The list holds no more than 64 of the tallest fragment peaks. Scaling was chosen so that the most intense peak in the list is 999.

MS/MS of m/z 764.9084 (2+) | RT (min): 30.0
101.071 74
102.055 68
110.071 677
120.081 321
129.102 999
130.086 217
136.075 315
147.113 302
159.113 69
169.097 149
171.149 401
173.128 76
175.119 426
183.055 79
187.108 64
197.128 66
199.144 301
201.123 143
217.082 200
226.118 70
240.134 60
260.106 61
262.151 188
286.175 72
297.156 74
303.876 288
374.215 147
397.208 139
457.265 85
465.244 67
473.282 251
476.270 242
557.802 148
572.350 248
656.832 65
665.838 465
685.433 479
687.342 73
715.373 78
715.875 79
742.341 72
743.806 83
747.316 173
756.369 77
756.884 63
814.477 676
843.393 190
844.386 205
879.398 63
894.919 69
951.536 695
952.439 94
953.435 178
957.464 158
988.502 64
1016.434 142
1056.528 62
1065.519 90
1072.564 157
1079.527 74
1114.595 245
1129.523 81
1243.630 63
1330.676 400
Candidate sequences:
1. VVSQ(+0.98)YHELVVQAR | 99%
Chemical formula: C68H109N19O21; Theoretical neutral mass: 1527.8045 Da; Mass error: -1.5 ppm; Bonds covered: 11 of 12; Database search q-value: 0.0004; Source protein: MICOS complex subunit MIC60 (IMMT, Q16891); Position in protein: 354-366
Annotated peaks: 101.071 [Q immonium] | 102.055 [E immonium] | 110.071 [H immonium] | 136.075 [Y immonium] | 159.113 [internal VS-28] | 169.097 [internal VS-18] | 171.149 [a2] | 175.119 [y1] | 187.108 [internal VS] | 199.144 [b2] | 217.082 [internal SQ(+0.98)] | 286.175 [b3] | 374.215 [y3] | 397.208 [b4-18] | 473.282 [y4] | 476.270 [y8^2] | 557.802 [y9^2] | 572.350 [y5] | 656.832 [y11-18^2] | 665.838 [y11^2] | 685.433 [y6] | 715.373 [y12^2] | 715.875 [y12^2 M+1] | 814.477 [y7] | 844.386 [b7] | 951.536 [y8] | 957.464 [b8] | 1056.528 [b9] | 1114.595 [y9] | 1243.630 [y10] | 1330.676 [y11]

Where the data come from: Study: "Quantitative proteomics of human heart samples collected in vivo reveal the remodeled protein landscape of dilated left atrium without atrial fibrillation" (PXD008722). Sample origin: Homo sapiens. Recorded for this sample: material: right atrium biopsy; clinical group: mitral valve regurgitation; fraction: 2. The digestion used trypsin. Fragment spectra were generated by HCD and measured on Q Exactive.